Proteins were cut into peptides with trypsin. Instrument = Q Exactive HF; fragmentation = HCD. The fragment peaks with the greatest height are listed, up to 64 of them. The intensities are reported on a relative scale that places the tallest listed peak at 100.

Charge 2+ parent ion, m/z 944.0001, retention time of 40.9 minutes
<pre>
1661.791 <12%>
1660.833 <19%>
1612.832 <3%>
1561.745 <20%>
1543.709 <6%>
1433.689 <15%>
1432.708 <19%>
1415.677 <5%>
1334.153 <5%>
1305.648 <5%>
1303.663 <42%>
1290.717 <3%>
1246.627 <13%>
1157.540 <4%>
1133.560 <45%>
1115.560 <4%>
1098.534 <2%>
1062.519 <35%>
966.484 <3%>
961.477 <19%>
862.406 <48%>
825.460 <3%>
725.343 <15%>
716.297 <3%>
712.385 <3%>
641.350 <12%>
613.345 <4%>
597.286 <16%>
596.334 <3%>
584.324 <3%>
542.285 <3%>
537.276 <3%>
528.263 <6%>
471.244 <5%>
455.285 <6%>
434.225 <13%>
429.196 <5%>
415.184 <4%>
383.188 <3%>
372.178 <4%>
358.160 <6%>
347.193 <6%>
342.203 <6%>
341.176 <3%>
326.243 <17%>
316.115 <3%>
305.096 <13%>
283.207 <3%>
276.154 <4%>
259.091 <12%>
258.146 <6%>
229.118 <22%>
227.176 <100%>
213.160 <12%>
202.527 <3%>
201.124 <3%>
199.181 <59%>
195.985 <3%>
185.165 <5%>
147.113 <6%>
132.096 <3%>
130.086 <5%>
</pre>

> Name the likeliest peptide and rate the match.
  ILVEEGLATVHQYSAEK | confident, 99%

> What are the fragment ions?
y1-NH3 = 130.086 | y1 = 147.113 | int(LV-CO) = 185.165 | a2 = 199.181 | int(TV) = 201.124 | int(LV) = 213.160 | b2 = 227.176 | int(VE) = 229.118 | y2-H2O = 258.146 | int(EE) = 259.091 | y2 = 276.154 | int(EEG) = 316.115 | b3 = 326.243 | int(LVE) = 342.203 | y3 = 347.193 | int(VEE) = 358.160 | int(VEEG) = 415.184 | int(EEGL) = 429.196 | y4 = 434.225 | b4 = 455.285 | int(LVEE) = 471.244 | b5 = 584.324 | y5 = 597.286 | b6 = 641.350 | y6 = 725.343 | b8 = 825.460 | y7 = 862.406 | y8 = 961.477 | y9 = 1062.519 | y10-H2O = 1115.560 | y10 = 1133.560 | y11 = 1246.627 | b12 = 1290.717 | y12 = 1303.663 | y13-NH3 = 1415.677 | y13 = 1432.708 | y14 = 1561.745 | y15 = 1660.833